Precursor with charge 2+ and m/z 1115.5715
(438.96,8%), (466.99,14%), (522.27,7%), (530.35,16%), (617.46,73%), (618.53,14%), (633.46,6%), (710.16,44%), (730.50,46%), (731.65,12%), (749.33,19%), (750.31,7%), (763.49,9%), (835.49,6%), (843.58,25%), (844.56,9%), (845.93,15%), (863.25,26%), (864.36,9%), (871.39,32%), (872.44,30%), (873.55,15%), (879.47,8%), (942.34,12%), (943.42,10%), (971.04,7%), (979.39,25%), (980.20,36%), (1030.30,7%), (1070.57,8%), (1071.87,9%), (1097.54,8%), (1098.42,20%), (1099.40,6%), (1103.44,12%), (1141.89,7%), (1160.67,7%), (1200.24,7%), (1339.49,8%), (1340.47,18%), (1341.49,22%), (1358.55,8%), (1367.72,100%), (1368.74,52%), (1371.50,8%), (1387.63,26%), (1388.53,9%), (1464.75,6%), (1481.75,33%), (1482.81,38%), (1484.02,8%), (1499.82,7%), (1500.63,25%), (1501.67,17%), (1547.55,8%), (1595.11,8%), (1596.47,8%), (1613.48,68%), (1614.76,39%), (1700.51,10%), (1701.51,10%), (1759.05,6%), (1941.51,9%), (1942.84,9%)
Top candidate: DVEEYLNPEAQVLLSQLNR [99%]
Modified residues: none
Chemical formula: C97H156N26O34
Calculated monoisotopic mass: 2229.1277 Da
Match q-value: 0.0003
Neutral mass: 2229.128 Da
Residues the ladder does not order: D1-E4, P8-E9, Q11-V12, Q16-R19
Explained peaks: 530.35 = y4 | 617.46 = y5 | 730.50 = y6 | 843.58 = y7 | 1070.57 = y9 | 1141.89 = y10 | 1367.72 = y12 | 1481.75 = y13 | 1595.11 = y14 | 879.47 = y15++ | 749.33 = b6 | 863.25 = b7 | 1160.67 = b10 | 1387.63 = b12 | 1500.63 = b13 | 1464.75 = y13-NH3 | 1482.81 = b13-H2O | 835.49 = a7 | 942.34 = b8-H2O or y8 | 618.53 = y5 13C | 731.65 = y6 13C | 750.31 = b6 13C | 844.56 = y7 13C | 864.36 = b7 13C | 1368.74 = y12 13C | 1388.53 = b12 13C | 1501.67 = b13 13C

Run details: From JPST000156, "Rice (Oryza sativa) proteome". Species of origin: Oryza sativa. Conditions of this sample: material: undifferentiated cultured cells; extract: tryptic digest. Peptides were produced with trypsin as the protease. Acquisition was done on LTQ Orbitrap. The fragment scans are low resolution (about ±0.5 m/z).